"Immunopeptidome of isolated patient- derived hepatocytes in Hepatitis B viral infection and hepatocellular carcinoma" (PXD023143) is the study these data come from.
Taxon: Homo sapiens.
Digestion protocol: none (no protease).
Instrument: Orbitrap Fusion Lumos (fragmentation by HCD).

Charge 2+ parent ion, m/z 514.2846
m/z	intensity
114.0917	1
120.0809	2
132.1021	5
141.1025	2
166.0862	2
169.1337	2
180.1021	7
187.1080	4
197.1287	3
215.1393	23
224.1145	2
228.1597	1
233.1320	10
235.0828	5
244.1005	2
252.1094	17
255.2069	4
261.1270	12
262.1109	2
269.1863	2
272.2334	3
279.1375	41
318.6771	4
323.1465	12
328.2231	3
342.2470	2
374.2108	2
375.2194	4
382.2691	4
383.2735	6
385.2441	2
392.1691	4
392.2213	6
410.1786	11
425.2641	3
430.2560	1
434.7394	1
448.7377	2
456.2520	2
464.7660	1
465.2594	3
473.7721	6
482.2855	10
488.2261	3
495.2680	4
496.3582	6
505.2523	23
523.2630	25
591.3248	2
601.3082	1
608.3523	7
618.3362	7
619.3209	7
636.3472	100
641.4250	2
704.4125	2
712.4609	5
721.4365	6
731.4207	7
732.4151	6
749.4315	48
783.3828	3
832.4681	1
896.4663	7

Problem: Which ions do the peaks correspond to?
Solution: {"132.1021": "y_1", "279.1375": "y_2", "392.2213": "y_3", "252.1094": "b_2", "323.1465": "b_3", "410.1786": "b_4", "523.2630": "b_5", "636.3472": "b_6", "318.6771": "b_6++", "749.4315": "b_7", "375.2194": "b_7++", "896.4663": "b_8", "448.7377": "b_8++", "114.0917": "y_1-H2O", "215.1393": "y_2-CH4SO", "261.1270": "y_2-H2O", "328.2231": "y_3-CH4SO", "374.2108": "y_3-H2O", "641.4250": "y_6-CH4SO", "712.4609": "y_7-CH4SO", "235.0828": "b_2-NH3", "392.1691": "b_4-H2O", "505.2523": "b_5-H2O", "618.3362": "b_6-H2O", "619.3209": "b_6-NH3", "731.4207": "b_7-H2O", "832.4681": "b_8-CH4SO", "224.1145": "a_2", "495.2680": "a_5", "608.3523": "a_6", "721.4365": "a_7", "482.2855": "precursor-CH4SO++", "385.2441": "int. ASIL"}

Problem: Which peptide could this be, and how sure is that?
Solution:
* NHASILIM(+15.99)L (0.99)